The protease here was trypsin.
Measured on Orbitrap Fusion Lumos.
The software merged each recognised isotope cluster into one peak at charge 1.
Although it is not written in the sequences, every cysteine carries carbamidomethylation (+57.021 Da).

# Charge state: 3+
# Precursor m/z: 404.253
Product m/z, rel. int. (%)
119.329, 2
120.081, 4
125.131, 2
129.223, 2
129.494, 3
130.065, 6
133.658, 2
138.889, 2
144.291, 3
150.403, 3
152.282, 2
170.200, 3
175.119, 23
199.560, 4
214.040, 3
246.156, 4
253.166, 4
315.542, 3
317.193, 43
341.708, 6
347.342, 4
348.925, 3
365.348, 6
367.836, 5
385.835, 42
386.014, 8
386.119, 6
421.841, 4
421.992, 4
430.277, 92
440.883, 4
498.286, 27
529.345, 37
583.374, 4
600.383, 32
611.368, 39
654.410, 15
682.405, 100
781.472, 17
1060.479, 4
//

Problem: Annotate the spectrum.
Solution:
175.119	y1 +R
246.156	y2 +A
317.193	y3 +A
430.277	y4 +L
529.345	y5 +V
600.383	y6 +A
498.286	b4
611.368	b5 +I
682.405	b6 +A
341.708	b6 2+
781.472	b7 +V
253.166	b2-NH3
583.374	a5
654.410	a6

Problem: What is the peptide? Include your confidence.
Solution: IRPMIAVLAAR - 0.99

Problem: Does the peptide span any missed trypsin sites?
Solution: Zero missed sites.

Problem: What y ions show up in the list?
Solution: y1, y2, y3, y4, y5 and y6.

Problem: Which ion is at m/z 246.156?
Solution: The peak at m/z 246.156 is the ion y2, which here means the last 2 residues (AR), charge 1+.

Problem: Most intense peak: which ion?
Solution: m/z 682.405: b6, the first 6 residues (IRPMIA), charge 1+.